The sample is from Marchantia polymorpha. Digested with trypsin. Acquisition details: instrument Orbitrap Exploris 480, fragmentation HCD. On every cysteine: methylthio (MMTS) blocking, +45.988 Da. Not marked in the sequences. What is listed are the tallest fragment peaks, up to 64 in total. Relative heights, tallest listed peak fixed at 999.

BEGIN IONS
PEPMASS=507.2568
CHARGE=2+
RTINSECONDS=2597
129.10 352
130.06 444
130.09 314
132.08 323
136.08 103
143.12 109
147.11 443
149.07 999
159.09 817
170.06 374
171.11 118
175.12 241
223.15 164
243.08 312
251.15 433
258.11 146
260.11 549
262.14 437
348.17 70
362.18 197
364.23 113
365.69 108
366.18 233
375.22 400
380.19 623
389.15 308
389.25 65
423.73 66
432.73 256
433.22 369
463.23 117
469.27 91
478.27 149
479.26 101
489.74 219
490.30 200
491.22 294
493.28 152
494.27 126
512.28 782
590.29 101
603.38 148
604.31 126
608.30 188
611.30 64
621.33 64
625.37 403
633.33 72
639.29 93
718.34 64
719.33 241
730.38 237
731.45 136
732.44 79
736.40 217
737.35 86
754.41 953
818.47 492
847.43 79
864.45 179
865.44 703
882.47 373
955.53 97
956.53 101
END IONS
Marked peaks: y1-H2O 129.10, y1-NH3 130.09, y1 147.11, internal-IH-CO 223.15, b2-NH3 243.08, internal-IH 251.15, internal-QE 258.11, b2 260.11, y2 262.14, internal-EIH-H2O 362.18, internal-IHL 364.23, internal-HLD 366.18, y3 375.22, internal-EIH 380.19, b3 389.15, y7-H2O++ 432.73, y7-NH3++ 433.22, internal-IHLD 479.26, internal-EIHL 493.28, y4-H2O 494.27, y4 512.28, a5 611.30, y5 625.37, b5 639.29, y6-H2O 736.40, y6 754.41, y7-H2O 864.45, y7-NH3 865.44, y7 882.47
Putative peptide: MQEIHLDK
Match confidence: confident, 99%
Precursor error: -2.1 ppm
Share of listed intensity explained: 58%
Cleavages seen: 7 of 7
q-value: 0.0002
Protein: CP-type G domain-containing protein (AXG93_4697s1010, A0A176VR49)
Organism: Marchantia polymorpha
Measured neutral mass: 1012.499 Da
Termini: one end was not made by the enzyme
Order not shown by the fragments: none